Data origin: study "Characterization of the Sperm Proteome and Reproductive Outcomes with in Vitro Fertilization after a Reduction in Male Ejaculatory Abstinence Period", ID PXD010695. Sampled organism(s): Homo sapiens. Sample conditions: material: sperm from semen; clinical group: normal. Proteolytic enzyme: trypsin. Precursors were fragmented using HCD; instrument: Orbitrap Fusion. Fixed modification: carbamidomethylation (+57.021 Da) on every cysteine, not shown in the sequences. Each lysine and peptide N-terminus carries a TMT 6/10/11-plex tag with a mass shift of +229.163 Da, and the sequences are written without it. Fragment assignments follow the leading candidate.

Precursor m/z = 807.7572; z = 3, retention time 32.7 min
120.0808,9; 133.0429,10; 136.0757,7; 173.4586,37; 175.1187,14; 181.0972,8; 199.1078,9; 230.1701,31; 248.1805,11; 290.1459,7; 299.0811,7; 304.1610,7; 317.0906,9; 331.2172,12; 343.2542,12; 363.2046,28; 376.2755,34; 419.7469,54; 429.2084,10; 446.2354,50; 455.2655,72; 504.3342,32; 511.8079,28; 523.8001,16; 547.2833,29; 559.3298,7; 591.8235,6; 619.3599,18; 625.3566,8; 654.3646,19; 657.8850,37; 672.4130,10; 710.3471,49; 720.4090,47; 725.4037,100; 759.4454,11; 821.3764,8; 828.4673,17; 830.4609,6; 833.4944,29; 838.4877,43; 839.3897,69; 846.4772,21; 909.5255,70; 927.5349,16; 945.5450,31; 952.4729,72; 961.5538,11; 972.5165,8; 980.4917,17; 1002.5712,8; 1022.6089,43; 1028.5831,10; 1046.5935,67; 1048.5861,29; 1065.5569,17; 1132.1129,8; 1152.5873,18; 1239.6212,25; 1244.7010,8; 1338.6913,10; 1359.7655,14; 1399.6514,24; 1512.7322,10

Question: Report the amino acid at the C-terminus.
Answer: Arginine (R)

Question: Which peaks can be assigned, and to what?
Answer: 175.1187 [y_1] | 446.2354 [y_4] | 547.2833 [y_5] | 710.3471 [y_6] | 839.3897 [y_7] | 952.4729 [y_8] | 1065.5569 [y_9] | 1152.5873 [y_10] | 1239.6212 [y_11] | 1399.6514 [y_12] | 1512.7322 [y_13] | 331.2172 [b_1] | 654.3646 [b_4] | 725.4037 [b_5] | 838.4877 [b_6] | 909.5255 [b_7] | 1022.6089 [b_8] | 429.2084 [y_4-NH3] | 821.3764 [y_7-H2O] | 1338.6913 [b_11-H2O] | 181.0972 [int(TP-H2O)] | 199.1078 [int(TP)] | 133.0429 [imm C(cam)] | 136.0757 [imm Y] | 230.1701 [whole tag]

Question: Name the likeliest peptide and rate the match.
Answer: TPPEAIALCSSLLEYTPSSR (prob. 99%)

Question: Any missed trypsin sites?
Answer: Zero.

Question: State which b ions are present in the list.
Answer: b1, b4, b5, b6, b7 and b8.

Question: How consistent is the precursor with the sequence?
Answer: The m/z should be 807.7559 in theory, so the error is +1.5 ppm.

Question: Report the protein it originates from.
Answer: Glycogen synthase kinase-3 alpha (GSK3A, P49840), residues 372 to 391.